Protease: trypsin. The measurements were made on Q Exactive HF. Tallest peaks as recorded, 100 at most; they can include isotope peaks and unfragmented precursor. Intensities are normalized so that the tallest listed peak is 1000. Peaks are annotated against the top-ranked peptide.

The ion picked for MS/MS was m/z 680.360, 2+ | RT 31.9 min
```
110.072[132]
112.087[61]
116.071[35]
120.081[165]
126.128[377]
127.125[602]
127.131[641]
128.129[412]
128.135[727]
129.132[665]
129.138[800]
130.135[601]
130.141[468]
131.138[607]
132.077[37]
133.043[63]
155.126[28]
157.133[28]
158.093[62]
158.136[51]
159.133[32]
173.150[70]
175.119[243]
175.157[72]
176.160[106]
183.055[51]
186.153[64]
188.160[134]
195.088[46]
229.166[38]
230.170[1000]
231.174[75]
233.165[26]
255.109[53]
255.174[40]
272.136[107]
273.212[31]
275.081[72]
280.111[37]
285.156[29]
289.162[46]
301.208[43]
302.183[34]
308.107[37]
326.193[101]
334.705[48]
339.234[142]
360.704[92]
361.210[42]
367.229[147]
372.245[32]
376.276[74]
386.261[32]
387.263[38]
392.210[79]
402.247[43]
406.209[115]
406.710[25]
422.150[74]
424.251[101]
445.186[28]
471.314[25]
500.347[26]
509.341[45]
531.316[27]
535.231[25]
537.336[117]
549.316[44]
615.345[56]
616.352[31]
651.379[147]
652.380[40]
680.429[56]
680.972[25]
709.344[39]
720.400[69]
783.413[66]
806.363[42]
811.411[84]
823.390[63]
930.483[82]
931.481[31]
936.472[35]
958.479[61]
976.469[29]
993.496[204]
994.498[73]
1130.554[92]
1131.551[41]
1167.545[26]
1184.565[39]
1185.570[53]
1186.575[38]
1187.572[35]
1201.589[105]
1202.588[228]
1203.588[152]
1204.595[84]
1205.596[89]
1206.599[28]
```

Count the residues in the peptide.
9 amino acid residues.

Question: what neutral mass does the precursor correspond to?
Take the m/z, subtract 1.00728, multiply what remains by 2, and you get 1358.705 Da.

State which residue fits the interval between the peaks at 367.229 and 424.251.
The spacing comes out at 57.022. That corresponds to glycine (G), residue mass 57.021.

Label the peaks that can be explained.
imm(H) 110.072, imm(R-NH3) 112.087, imm(F) 120.081, reporter 126.128, reporter 127.125, reporter 127.131, reporter 128.129, reporter 128.135, reporter 129.132, reporter 129.138, reporter 130.135, reporter 130.141, reporter 131.138, imm(C(cam)) 133.043, y1-NH3 158.093, y1 175.119, intact tag 230.170, intact tag isotope 231.174, y2-NH3 272.136, GIN internal 285.156, y2 289.162, b4^2+ 326.193, a1 339.234, b1 367.229, y3 402.247, b5^2+ 406.209, b5^2+ isotope 406.710, NC(+57.02)F internal 422.150, b2 424.251, GINC(+57.02) internal 445.186, a3 509.341, INC(+57.02)F internal 535.231, b3 537.336, y4 549.316, b4 651.379, b4 isotope 652.380, y5 709.344, a5 783.413, y6-NH3 806.363, b5 811.411, y6 823.390, a6 930.483, a6 isotope 931.481, y7 936.472, b6 958.479, y8-NH3 976.469, y8 993.496, y8 isotope 994.498

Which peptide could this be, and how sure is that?
(+229.16)-HGINC(+57.02)FINR [high, 90%]

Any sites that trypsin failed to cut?
It has none.

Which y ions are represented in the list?
y1, y2, y3, y4, y5, y6, y7 and y8.